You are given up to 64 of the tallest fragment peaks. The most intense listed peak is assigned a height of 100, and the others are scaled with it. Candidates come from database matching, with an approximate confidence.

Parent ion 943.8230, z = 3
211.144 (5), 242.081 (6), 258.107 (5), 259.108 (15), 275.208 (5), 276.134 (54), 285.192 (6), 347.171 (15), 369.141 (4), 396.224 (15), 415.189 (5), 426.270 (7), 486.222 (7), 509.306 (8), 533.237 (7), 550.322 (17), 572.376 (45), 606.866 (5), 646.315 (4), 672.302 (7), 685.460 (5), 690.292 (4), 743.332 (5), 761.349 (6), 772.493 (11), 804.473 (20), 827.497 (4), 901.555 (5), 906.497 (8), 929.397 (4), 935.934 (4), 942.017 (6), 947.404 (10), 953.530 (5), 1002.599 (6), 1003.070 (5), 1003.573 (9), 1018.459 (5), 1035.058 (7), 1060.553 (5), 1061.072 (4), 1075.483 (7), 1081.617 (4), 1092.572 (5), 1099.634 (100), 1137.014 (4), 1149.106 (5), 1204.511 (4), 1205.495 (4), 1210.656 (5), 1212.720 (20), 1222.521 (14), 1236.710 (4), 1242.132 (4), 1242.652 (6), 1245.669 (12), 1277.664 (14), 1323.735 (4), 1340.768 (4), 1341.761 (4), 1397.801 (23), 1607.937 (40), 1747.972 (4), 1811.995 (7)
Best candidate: FQAGELDWAGM(+15.99)PLGQLPTESLPSLKK (99%)
Chemical formula: C128H201N31O39S
From protein: Oligopeptide ABC transporter (Binding lipoprotein) (BATR1942_03350, A0ABM5LUU7)
Organism: Bacillus atrophaeus
Precursor neutral mass: 2828.447 Da
What each peak is:
m/z 211.144: PL internal
m/z 258.107: AGE internal
m/z 259.108: b2-NH3
m/z 275.208: y2
m/z 276.134: b2
m/z 347.171: b3
m/z 396.224: PLGQ internal
m/z 426.270: PSLK internal
m/z 509.306: PLGQL internal
m/z 533.237: b5
m/z 550.322: y10^2
m/z 572.376: y5
m/z 606.866: y11^2
m/z 646.315: b6
m/z 685.460: y6
m/z 743.332: b7-H2O
m/z 761.349: b7
m/z 772.493: y7
m/z 804.473: y15^2
m/z 906.497: y17^2
m/z 942.017: y18^2
m/z 1018.459: b9
m/z 1035.058: y19^2
m/z 1075.483: b10
m/z 1081.617: y10-H2O
m/z 1092.572: y20^2
m/z 1099.634: y10
m/z 1149.106: y21^2
m/z 1204.511: b11-H2O
m/z 1205.495: b11-NH3
m/z 1212.720: y11
m/z 1222.521: b11
m/z 1245.669: y24-CH4SO^2
m/z 1277.664: y24^2
m/z 1340.768: y12
m/z 1341.761: y12+i
m/z 1397.801: y13
m/z 1607.937: y15
m/z 1811.995: y17

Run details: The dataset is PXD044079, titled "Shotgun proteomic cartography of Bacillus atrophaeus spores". Organism: Bacillus atrophaeus ATCC 9372. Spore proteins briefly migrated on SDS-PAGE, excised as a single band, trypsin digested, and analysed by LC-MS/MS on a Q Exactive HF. The sample: strain: ATCC 9372; material: spores; extract: SDS-PAGE single band, trypsin digest. The sample was digested using trypsin. Mass spectrometer: Q Exactive HF.